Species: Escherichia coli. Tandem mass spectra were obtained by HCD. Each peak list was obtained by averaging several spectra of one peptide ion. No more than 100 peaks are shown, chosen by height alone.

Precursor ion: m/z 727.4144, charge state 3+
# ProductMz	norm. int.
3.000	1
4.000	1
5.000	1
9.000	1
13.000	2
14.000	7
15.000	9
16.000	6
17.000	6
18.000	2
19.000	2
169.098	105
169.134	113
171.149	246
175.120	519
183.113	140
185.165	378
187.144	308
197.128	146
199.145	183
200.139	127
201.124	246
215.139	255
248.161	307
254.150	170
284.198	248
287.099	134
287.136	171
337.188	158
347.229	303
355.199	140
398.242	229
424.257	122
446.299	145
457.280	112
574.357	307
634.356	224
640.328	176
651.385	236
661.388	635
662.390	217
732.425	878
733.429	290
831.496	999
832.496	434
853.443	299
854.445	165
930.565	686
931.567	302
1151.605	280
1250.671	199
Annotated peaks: 248.161 y2, 347.229 y3, 446.299 y4, 574.357 y6, 661.388 y7, 732.425 y8, 831.496 y9, 930.565 y10, 284.198 b3, 398.242 b4, 651.385 b7, 1151.605 b12, 1250.671 b13, 215.139 y4-17^2, 634.356 b7-17, 171.149 int. VV-28, 183.113 int. VT-18, 199.145 int. VV, 201.124 int. VT, 254.150 int. PGV, 287.099 int. GDN, 287.136 int. ASGA, 355.199 int. PGVT, 424.257 int. VINP, 662.390 y7+i, 733.429 y8+i, 832.496 y9+i, 931.567 y10+i
Interpretation: AVINPGVTIGDNVVVASGAVVTK (0.99)
Formula: C96H166N26O31; Calculated mass: 2179.2212 Da; Protein: Maltose O-acetyltransferase (maa, P77791); Position in protein: 142-164; Species: Escherichia coli; Order taken from the database: A1-I3, P5-V7, T8-N12, G18-A19, T22-K23